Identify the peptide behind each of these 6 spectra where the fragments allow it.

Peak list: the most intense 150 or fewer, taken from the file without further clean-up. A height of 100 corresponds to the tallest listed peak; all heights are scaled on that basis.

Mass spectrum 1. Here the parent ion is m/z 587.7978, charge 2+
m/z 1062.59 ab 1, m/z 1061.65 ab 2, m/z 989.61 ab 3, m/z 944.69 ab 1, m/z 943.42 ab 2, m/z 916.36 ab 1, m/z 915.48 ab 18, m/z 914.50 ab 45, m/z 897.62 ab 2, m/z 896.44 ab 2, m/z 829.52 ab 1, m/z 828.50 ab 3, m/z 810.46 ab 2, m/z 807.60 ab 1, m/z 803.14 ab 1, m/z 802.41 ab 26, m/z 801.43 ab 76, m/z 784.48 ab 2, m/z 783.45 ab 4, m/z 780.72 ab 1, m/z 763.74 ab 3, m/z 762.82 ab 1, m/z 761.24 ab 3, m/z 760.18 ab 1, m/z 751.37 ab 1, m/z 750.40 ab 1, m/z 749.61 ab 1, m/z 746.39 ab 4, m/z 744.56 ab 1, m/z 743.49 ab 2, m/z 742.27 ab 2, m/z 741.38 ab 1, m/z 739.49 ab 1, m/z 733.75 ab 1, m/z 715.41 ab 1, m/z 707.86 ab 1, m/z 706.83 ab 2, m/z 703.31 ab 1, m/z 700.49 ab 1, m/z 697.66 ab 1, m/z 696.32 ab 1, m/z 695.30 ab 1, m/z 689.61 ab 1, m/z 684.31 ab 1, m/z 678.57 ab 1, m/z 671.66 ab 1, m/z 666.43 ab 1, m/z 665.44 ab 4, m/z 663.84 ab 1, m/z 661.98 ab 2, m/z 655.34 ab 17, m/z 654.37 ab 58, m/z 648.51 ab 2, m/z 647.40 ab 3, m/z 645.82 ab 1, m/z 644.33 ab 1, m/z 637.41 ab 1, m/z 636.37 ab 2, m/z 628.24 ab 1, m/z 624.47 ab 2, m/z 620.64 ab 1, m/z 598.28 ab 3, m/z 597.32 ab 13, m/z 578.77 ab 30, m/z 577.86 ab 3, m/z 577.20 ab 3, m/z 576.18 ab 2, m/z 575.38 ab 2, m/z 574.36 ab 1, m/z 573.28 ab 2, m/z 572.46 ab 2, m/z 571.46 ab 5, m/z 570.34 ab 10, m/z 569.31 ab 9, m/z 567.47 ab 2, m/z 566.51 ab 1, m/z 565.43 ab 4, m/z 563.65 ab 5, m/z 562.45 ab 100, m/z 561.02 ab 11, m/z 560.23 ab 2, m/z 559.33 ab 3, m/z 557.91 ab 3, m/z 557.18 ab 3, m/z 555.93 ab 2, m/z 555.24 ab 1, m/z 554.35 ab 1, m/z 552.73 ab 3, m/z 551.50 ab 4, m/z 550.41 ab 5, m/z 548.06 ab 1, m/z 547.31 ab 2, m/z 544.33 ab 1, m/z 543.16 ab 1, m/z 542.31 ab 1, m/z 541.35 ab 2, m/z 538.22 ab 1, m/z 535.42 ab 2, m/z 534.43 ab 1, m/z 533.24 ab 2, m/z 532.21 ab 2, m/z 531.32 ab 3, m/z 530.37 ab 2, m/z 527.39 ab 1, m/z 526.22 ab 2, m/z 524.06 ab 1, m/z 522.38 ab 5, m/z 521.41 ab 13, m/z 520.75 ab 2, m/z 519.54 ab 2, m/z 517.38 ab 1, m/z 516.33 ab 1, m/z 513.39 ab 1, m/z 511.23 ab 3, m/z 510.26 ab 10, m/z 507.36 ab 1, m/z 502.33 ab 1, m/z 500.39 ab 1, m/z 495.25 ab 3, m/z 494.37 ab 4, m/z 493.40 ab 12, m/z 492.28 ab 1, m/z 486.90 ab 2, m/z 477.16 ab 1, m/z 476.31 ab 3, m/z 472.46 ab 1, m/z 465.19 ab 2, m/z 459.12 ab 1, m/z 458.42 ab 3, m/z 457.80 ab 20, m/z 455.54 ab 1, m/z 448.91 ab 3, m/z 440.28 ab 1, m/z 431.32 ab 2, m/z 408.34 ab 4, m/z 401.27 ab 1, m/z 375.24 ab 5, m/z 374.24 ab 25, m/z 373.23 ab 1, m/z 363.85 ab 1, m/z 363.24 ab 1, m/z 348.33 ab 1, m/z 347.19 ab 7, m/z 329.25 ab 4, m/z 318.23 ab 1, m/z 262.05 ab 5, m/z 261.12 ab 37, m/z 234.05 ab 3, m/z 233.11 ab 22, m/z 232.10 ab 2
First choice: none found
Measured neutral mass: 1173.581 Da

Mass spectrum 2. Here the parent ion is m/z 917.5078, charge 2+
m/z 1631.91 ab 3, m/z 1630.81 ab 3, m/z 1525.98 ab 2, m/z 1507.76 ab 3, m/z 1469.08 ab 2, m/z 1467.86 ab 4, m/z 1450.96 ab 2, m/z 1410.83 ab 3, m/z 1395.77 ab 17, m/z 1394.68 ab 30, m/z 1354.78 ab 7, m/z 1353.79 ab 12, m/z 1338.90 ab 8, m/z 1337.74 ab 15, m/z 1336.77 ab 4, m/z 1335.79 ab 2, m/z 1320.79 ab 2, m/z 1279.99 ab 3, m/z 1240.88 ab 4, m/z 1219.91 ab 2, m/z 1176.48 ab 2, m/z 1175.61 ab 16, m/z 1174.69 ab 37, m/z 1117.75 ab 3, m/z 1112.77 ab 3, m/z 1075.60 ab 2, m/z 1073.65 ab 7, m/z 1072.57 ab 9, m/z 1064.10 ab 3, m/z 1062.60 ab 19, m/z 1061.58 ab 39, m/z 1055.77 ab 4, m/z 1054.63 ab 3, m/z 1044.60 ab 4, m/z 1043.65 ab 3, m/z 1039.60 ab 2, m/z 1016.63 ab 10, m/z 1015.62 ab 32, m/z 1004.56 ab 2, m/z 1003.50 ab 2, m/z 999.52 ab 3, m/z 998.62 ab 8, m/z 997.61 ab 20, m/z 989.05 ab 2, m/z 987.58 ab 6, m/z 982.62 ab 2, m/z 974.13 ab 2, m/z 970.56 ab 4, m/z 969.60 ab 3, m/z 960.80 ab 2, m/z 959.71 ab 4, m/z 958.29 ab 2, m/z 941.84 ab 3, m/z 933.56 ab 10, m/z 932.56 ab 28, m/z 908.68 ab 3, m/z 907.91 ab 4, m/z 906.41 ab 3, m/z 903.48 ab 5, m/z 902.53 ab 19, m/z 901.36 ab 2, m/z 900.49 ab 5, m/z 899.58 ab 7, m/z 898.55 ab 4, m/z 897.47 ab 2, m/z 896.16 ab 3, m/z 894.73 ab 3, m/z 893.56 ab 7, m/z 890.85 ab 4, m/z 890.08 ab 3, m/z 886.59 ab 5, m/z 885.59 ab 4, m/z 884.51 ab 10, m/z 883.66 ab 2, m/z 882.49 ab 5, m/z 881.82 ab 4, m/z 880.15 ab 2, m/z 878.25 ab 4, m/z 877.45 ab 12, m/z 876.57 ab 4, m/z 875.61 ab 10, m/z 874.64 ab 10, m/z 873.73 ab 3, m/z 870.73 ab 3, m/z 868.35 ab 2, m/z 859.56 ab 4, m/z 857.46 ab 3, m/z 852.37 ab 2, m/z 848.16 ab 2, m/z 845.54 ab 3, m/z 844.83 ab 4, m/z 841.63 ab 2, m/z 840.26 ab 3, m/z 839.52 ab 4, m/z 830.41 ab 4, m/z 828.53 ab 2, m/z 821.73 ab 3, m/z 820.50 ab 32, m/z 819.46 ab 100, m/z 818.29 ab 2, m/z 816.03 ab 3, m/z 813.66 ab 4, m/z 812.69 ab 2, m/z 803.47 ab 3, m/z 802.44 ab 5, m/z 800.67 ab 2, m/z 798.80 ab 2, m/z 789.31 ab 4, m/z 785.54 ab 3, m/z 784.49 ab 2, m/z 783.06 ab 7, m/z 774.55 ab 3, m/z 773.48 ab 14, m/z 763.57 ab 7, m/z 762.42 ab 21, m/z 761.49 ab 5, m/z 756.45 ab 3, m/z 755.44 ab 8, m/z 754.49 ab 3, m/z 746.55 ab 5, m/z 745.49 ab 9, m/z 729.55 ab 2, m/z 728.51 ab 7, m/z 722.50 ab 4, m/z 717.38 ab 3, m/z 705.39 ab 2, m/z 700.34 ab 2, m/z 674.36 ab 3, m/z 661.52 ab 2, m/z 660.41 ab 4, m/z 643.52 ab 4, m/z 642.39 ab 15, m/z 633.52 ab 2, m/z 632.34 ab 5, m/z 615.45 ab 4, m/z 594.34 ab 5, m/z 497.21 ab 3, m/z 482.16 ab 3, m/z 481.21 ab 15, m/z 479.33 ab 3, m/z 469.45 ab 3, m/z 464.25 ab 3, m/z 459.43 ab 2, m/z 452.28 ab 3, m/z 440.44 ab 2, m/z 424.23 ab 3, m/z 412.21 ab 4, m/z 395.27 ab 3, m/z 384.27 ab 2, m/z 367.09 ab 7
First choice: unknown
Measured neutral mass: 1833.001 Da

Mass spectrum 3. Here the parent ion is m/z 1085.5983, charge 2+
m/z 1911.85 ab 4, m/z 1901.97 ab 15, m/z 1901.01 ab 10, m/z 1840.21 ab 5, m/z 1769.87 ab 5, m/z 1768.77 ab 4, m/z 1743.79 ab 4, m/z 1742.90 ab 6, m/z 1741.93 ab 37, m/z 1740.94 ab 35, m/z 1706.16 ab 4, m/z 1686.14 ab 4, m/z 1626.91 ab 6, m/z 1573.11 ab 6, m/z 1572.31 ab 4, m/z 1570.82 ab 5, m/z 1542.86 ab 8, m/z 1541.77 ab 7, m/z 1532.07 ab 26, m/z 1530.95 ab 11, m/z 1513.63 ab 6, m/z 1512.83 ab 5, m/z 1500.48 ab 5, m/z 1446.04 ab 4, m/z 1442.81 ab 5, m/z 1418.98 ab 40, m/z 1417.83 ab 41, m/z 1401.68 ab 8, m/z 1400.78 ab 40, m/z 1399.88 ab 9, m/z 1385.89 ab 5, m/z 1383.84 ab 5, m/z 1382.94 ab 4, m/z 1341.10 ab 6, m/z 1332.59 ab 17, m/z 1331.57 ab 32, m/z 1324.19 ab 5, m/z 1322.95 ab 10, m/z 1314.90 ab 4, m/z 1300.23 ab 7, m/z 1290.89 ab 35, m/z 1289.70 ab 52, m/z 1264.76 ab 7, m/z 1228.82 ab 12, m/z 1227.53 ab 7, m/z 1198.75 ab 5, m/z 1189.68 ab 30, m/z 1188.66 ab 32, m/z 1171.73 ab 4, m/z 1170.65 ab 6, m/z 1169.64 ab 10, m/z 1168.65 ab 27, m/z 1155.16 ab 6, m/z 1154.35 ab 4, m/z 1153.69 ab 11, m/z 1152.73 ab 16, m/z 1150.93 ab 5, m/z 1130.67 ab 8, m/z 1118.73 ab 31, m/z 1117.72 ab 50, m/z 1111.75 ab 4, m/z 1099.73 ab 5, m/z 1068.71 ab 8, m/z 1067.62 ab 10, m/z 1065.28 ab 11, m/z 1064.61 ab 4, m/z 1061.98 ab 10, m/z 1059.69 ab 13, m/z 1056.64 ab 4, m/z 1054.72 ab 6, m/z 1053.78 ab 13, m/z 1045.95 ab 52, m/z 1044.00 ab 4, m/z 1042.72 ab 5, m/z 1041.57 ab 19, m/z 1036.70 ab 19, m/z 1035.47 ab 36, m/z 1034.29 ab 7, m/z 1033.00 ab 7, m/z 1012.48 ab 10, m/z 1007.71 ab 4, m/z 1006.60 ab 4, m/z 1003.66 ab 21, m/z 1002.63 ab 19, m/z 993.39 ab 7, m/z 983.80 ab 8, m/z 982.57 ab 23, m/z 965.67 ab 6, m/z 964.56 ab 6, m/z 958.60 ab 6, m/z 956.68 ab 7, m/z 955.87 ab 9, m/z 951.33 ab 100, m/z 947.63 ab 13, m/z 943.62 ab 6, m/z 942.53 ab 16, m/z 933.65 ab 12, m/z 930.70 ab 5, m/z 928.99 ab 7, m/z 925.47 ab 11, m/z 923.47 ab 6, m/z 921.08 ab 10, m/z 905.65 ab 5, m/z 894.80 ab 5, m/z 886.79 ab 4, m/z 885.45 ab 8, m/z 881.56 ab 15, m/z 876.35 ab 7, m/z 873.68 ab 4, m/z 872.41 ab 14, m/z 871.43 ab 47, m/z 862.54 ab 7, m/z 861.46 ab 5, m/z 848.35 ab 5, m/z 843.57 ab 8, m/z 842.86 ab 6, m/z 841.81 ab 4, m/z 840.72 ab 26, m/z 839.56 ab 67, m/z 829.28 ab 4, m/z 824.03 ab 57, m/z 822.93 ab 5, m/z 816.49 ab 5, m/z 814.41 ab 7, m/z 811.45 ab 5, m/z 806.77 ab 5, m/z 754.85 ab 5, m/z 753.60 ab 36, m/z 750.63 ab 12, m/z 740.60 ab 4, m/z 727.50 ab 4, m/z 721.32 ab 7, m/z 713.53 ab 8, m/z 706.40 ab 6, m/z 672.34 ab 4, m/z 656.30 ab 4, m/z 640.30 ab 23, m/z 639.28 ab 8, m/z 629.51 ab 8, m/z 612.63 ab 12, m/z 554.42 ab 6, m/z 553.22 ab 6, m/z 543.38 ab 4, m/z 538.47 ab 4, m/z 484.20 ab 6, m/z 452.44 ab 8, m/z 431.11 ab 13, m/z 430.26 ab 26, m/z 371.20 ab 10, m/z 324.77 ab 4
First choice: [Carbamidomethyl]-VLC[Carbamidomethyl]PIIQTADYPINLAAIK
ID confidence: more likely than not, 70%
Alternative assignments: something unlisted [less likely, 30%]
Measured neutral mass: 2169.182 Da
Identified fragments: 430.26: b3, 629.51: y6, 640.30: b5, 753.60: b6, 839.56: y8, 840.72: y8 isotope, 871.43: y16++, 881.56: b7, 951.33: y17++, 964.56: b8-H2O, 982.57: b8, 1002.63: y9, 1099.73: y10-H2O, 1117.72: y10, 1118.73: y10 isotope, 1168.65: b10, 1169.64: b10 isotope, 1188.66: y11, 1289.70: y12, 1290.89: y12 isotope, 1331.57: b11, 1332.59: b11 isotope, 1399.88: y13-H2O, 1400.78: y13-NH3 or a12, 1417.83: y13, 1418.98: y13 isotope, 1512.83: y14-H2O, 1530.95: y14, 1541.77: b13, 1542.86: b13 isotope, 1626.91: y15-NH3, 1740.94: y16, 1741.93: y16 isotope, 1901.01: y17

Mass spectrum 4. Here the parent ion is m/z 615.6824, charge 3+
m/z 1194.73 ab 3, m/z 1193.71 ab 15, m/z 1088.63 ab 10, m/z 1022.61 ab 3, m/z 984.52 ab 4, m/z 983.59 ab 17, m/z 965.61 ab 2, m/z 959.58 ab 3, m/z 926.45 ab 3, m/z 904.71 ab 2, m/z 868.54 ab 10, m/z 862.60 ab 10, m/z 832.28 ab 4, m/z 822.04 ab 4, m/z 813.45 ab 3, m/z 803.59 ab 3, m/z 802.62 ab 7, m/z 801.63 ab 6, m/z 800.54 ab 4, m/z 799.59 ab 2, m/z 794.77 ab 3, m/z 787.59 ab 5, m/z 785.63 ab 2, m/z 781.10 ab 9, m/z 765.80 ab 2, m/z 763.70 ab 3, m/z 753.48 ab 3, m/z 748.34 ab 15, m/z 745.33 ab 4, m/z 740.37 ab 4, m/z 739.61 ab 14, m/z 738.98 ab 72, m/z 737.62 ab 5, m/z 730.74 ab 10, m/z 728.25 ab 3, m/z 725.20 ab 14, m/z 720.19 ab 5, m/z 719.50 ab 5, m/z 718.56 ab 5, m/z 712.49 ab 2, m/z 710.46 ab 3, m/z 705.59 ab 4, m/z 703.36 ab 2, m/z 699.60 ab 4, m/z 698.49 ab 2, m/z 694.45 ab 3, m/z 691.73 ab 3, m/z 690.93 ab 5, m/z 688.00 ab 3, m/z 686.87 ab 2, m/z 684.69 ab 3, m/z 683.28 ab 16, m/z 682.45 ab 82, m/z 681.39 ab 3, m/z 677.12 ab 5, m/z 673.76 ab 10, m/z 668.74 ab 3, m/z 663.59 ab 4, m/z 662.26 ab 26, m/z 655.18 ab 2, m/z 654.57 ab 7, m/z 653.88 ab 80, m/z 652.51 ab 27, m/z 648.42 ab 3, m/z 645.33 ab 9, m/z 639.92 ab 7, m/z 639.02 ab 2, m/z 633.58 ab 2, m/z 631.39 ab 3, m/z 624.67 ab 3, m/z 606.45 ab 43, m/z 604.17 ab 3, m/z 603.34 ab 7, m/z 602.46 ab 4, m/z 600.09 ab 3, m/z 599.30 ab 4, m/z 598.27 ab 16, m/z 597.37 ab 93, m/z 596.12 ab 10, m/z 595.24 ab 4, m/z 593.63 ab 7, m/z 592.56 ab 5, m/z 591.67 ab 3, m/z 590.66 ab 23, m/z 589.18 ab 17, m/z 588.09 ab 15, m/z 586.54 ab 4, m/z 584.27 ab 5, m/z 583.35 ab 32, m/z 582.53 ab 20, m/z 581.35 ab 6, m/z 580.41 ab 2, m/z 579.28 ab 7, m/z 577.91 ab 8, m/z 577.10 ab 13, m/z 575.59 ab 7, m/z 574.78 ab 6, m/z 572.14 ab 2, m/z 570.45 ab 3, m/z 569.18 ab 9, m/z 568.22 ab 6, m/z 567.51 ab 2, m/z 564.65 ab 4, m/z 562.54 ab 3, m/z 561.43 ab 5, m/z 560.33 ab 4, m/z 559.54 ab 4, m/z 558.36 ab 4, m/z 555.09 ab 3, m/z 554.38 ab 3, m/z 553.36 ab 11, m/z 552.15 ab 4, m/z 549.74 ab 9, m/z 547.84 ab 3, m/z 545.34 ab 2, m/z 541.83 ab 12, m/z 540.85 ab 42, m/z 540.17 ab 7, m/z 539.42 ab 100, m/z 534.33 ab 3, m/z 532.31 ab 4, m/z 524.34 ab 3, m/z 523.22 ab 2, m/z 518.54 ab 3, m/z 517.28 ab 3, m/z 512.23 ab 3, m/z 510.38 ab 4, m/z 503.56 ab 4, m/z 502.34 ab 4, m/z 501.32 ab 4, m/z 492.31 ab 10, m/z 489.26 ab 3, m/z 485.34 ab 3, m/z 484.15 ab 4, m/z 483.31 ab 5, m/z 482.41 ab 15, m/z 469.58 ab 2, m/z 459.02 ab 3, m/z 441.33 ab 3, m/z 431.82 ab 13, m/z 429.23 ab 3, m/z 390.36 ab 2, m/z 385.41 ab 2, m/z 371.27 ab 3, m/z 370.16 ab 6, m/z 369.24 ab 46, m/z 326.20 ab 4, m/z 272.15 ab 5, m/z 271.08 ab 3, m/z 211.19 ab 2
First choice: [Carbamidomethyl]-NLRLEGQDPLLGLPPR
ID confidence: more likely than not, 70%
Alternative assignments: something unlisted [less likely, 30%]
Measured neutral mass: 1844.025 Da
Identified fragments: 369.24: y3, 370.16: y3 isotope, 431.82: y8++, 441.33: b3, 482.41: y4, 483.31: y4 isotope, 492.31: b8++, 539.42: y5, 540.85: b9++, 553.36: y10++, 597.37: b10++, 652.51: y6, 653.88: b11++, 682.45: b12++, 738.98: b13++, 781.10: y14++, 862.60: y8, 868.54: b7, 983.59: b8, 984.52: b8 isotope, 1193.71: b10, 1194.73: b10 isotope

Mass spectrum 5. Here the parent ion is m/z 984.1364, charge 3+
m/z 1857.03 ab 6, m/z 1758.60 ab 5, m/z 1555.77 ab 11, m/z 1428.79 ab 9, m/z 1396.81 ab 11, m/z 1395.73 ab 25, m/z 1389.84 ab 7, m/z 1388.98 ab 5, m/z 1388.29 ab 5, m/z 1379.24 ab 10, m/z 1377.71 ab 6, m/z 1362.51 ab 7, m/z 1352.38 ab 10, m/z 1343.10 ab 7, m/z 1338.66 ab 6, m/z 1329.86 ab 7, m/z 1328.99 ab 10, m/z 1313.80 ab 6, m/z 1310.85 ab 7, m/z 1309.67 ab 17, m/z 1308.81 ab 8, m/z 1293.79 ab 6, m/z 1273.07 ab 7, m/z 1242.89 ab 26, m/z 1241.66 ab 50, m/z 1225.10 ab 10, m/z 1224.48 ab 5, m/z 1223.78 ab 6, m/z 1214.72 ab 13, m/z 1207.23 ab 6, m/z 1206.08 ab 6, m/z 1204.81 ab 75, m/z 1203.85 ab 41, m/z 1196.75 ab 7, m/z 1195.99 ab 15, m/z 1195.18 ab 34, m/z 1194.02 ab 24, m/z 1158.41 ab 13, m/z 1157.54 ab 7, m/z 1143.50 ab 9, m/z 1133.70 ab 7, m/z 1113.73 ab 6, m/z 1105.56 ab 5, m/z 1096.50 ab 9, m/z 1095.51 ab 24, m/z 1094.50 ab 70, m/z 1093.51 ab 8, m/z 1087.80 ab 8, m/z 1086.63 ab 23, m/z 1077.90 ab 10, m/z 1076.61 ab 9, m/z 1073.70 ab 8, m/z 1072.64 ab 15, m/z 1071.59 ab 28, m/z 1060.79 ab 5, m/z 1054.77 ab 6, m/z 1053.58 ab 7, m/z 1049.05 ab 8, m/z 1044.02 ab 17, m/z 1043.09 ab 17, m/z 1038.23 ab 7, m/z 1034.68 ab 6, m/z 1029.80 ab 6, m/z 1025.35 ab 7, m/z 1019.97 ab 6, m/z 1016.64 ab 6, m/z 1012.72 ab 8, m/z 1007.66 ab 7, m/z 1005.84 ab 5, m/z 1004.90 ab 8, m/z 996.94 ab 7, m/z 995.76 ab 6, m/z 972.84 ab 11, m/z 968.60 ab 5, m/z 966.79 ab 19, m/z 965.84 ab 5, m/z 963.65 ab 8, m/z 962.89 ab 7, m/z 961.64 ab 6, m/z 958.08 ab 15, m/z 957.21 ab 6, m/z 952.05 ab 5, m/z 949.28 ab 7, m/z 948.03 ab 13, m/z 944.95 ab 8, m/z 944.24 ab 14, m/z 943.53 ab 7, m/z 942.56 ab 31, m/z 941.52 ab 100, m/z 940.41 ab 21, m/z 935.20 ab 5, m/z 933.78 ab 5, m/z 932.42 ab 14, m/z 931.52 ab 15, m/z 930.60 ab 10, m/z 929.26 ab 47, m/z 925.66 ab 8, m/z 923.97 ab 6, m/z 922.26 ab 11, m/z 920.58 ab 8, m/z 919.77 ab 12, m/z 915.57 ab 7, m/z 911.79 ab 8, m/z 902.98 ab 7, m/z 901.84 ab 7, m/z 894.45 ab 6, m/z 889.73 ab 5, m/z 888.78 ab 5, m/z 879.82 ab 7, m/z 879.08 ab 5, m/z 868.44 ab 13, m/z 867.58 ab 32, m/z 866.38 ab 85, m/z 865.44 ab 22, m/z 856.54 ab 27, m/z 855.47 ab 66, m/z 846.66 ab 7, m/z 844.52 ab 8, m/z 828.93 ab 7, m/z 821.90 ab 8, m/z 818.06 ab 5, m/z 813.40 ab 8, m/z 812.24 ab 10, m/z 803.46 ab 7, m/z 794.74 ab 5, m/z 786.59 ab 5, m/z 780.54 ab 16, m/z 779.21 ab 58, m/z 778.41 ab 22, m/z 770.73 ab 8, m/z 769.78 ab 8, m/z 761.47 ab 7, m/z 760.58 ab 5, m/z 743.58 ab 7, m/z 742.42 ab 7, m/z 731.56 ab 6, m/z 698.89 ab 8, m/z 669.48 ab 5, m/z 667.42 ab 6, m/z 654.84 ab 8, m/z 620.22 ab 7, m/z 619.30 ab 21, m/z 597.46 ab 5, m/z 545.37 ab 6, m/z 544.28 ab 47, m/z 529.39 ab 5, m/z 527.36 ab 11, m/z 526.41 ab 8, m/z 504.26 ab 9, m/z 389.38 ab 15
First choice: TQSNLPTSLEGLSNLSDVDLSC[Carbamidomethyl]N[Deamidated]DLTR
ID confidence: almost certain, 98%
PTMs: carbamidomethylation on C22 and deamidation on N23 | Monoisotopic mass: 2949.3873 Da | Mass error: +0.0 ppm | Explained intensity: 41% | Measured neutral mass: 2949.387 Da | Order not fixed by the main ion series: T1-L5, P6-T7, S8-E10, G11-L12, N14-L15, D17-V18, D19-L20, L25-R27
Identified fragments: 389.38: y3, 504.26: y4, 544.28: b5, 545.37: b5 isotope, 619.30: y5, 620.22: y5 isotope, 654.84: y11++, 742.42: b7, 778.41: b15++, 779.21: y6, 812.24: y14++, 821.90: b16++, 855.47: y15++, 866.38: y7, 929.26: b18++, 931.52: y17-H2O++, 940.41: y17++, 1043.09: b20++, 1053.58: b10-H2O, 1054.77: b10-H2O isotope, 1071.59: b10, 1072.64: b10 isotope, 1086.63: b21++, 1094.50: y9, 1095.51: y9 isotope, 1195.18: y22-H2O++, 1203.85: y22++, 1241.66: b12, 1352.38: y25-H2O++, 1395.73: y12, 1396.81: y12 isotope, 1555.77: b15, 1857.03: b18

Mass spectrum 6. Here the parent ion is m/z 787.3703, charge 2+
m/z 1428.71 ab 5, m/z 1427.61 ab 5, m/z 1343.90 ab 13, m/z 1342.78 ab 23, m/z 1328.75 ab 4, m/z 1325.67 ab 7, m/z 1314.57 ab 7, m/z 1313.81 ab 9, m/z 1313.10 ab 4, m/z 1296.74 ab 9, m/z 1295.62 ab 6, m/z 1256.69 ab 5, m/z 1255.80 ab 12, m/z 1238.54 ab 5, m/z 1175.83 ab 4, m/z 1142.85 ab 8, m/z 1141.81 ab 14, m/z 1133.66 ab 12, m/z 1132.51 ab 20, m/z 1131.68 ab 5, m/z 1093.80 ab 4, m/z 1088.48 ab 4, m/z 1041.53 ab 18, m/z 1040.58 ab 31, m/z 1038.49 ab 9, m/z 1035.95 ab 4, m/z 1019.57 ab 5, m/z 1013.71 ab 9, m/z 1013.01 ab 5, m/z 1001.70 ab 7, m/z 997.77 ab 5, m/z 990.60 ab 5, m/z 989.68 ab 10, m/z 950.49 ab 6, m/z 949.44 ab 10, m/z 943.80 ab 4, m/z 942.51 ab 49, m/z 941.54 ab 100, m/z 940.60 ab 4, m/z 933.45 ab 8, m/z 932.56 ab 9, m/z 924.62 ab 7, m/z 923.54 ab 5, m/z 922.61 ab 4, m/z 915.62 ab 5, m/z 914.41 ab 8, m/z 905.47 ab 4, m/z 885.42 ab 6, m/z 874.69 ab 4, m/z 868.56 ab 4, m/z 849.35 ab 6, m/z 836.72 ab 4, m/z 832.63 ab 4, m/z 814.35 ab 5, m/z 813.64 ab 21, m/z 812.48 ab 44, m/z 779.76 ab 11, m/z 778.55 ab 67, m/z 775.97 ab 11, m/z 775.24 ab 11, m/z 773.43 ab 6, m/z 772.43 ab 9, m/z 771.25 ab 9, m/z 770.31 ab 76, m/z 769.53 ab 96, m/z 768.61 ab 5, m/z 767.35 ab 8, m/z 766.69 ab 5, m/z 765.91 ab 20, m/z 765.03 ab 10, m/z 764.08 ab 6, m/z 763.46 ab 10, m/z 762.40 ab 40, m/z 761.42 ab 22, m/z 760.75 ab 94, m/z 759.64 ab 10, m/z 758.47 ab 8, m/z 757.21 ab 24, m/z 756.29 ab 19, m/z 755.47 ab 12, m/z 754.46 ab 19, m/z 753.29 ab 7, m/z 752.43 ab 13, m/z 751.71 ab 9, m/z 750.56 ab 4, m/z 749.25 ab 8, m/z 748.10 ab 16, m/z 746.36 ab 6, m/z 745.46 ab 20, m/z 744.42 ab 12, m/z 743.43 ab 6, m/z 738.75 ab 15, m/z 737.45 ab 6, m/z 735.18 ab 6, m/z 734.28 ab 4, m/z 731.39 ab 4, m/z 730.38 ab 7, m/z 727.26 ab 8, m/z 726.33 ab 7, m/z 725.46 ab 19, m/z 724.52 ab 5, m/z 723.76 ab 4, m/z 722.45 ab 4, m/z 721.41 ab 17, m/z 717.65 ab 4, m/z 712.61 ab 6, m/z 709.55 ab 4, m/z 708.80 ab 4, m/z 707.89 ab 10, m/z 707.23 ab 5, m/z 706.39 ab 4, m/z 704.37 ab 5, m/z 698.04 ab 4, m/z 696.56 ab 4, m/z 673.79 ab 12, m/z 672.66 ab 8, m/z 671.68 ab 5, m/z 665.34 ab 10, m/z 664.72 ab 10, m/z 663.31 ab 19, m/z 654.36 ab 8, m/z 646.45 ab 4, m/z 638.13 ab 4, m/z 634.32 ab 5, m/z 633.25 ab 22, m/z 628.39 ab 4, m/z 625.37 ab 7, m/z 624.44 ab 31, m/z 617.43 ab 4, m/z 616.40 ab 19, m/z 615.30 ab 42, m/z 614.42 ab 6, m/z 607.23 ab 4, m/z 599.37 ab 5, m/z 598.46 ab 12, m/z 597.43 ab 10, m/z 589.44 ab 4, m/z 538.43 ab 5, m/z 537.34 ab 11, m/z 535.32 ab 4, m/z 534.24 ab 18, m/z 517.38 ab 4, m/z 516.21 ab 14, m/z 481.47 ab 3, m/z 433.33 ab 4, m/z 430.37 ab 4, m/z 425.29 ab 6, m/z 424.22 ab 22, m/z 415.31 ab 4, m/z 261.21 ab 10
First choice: [Carbamidomethyl]-SSSNTVESTSLYNK
ID confidence: about even, 60%
Alternative assignments: something unlisted [about even, 40%]
Measured neutral mass: 1572.726 Da
Identified fragments: 261.21: y2, 415.31: b4-H2O, 424.22: y3, 425.29: y3 isotope, 433.33: b4, 516.21: b5-H2O, 534.24: b5, 535.32: b5 isotope, 537.34: y4, 538.43: y4 isotope, 615.30: b6-H2O, 624.44: y5, 625.37: y5 isotope, 633.25: b6, 634.32: b6 isotope, 725.46: y6, 726.33: y6 isotope, 744.42: b7-H2O, 745.46: b7-NH3, 746.36: b7-NH3 isotope, 762.40: b7, 763.46: b7 isotope, 778.55: prec-H2O++, 812.48: y7, 813.64: y7 isotope, 849.35: b8, 923.54: y8-H2O, 932.56: b9-H2O, 941.54: y8, 942.51: y8 isotope, 950.49: b9, 1019.57: b10-H2O, 1040.58: y9, 1041.53: y9 isotope, 1132.51: b11-H2O, 1133.66: b11-H2O isotope, 1255.80: y11, 1256.69: y11 isotope, 1295.62: b12-H2O, 1325.67: y12-NH3, 1342.78: y12, 1343.90: y12 isotope, 1427.61: b13

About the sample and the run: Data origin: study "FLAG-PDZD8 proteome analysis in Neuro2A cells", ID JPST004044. organism=Mus musculus. FLAG immunopurification from whole cell extracts, SDS-PAGE with silver staining, shotgun LC-MS/MS on an LTQ Orbitrap. Proteins were subjected to digestion with trypsin. Acquired on LTQ Orbitrap. Fragments were measured at unit resolution, so match them within 0.5 m/z.